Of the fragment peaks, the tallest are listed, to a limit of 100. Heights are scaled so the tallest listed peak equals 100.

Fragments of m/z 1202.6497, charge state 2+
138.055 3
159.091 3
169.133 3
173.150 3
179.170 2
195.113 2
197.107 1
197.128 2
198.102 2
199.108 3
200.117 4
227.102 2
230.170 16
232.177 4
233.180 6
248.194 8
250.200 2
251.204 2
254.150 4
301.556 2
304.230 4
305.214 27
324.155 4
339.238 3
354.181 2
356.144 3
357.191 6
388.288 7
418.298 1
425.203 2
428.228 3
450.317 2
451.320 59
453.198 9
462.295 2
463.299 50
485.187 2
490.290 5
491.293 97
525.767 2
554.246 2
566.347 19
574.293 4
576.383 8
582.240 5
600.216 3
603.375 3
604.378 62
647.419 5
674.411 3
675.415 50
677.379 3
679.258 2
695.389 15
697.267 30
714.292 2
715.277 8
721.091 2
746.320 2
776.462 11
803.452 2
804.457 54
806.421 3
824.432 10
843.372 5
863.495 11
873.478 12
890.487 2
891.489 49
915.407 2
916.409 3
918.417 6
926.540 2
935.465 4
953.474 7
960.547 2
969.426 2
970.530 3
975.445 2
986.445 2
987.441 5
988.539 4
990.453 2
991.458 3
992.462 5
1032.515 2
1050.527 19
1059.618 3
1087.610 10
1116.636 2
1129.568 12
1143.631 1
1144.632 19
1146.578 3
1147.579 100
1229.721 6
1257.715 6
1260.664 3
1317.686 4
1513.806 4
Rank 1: (+304.21)-WLAESPVGLPPEEEDK(+304.21), high, 99%
PTMs: a TMTpro tag on the N-terminus and a TMTpro tag on K16 | Error: +1.2 ppm | Cleavages seen: 15 of 15 | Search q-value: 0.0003
Fragment matches:
- 451.320: y1
- 566.347: y2
- 695.389: y3
- 824.432: y4
- 953.474: y5
- 1050.527: y6
- 1147.579: y7
- 1260.664: y8
- 1317.686: y9
- 1513.806: y11
- 491.293: b1
- 604.378: b2
- 675.415: b3
- 804.457: b4
- 891.489: b5
- 988.539: b6
- 1087.610: b7
- 1144.632: b8
- 1257.715: b9
- 677.379: y3-H2O
- 806.421: y4-H2O
- 935.465: y5-H2O
- 1032.515: y6-H2O
- 1129.568: y7-H2O
- 873.478: b5-H2O
- 970.530: b6-H2O
- 463.299: a1
- 576.383: a2
- 647.419: a3
- 776.462: a4
- 863.495: a5
- 960.547: a6
- 1059.618: a7
- 1116.636: a8
- 1229.721: a9
- 169.133: int. PV-CO
- 195.113: int. PP
- 197.128: int. PV
- 199.108: int. PE-CO
- 227.102: int. PE
- 254.150: int. PVG
- 324.155: int. PPE
- 356.144: int. PEE
- 453.198: int. PPEE
- 485.187: int. PEEE
- 582.240: int. PPEEE
- 600.216: int. PEEED
- 697.267: int. PPEEED
- 159.091: imm W
- 305.214: cleaved tag

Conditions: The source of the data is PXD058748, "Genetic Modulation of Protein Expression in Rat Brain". Origin (species): Rattus norvegicus. The sample: material: whole brain. Digestion protease: trypsin. MS/MS on Orbitrap Fusion, fragmentation by HCD.